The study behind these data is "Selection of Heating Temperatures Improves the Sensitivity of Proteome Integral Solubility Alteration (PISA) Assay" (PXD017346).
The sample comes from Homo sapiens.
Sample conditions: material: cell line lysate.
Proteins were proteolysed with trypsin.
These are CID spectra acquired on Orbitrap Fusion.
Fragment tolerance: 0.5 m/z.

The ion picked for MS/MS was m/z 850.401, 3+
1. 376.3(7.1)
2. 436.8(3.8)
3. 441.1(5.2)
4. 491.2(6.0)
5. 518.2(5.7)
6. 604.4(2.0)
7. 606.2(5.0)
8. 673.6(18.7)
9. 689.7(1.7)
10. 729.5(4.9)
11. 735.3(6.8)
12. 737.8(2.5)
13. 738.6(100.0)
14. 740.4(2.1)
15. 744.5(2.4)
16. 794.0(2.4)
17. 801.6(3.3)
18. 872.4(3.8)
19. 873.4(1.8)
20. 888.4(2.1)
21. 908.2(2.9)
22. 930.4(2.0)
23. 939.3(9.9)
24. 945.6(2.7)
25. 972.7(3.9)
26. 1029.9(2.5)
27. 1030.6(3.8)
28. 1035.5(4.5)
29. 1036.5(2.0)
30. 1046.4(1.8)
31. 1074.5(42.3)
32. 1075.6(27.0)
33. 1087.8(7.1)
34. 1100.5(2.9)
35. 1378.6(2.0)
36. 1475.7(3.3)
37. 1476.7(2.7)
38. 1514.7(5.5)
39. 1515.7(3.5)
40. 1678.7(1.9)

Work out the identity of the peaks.
376.3 (y1); 491.2 (y2); 606.2 (y3); 735.3 (y4); 872.4 (y5); 436.8 (y5^2); 1035.5 (y6); 518.2 (y6^2); 1378.6 (y9); 1475.7 (y10); 738.6 (y10^2); 939.3 (y15^2); 673.6 (b5); 744.5 (b6); 801.6 (b7); 888.4 (b8); 945.6 (b9); 1074.5 (b10); 1514.7 (b14); 972.7 (b17^2); 1029.9 (b18^2); 729.5 (y10-H2O^2); 794.0 (y11-H2O^2); 873.4 (y5 13C); 1036.5 (y6 13C); 1075.6 (b10 13C); 1476.7 (y10 13C); 1515.7 (b14 13C)

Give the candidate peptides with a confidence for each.
1) [+229.1629]-GASLDAGSGEPPMDYHEDDK[+229.1629]	0.99

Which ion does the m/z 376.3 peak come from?
m/z 376.3 corresponds to y1, i.e. the last residue (K), charge 1+.

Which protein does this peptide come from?
Anoctamin-1 (ANO1, Q5XXA6), residues 105 to 124.

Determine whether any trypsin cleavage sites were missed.
No missed sites.

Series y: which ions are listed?
y1, y2, y3, y4, y5, y6, y9, y10 and y15.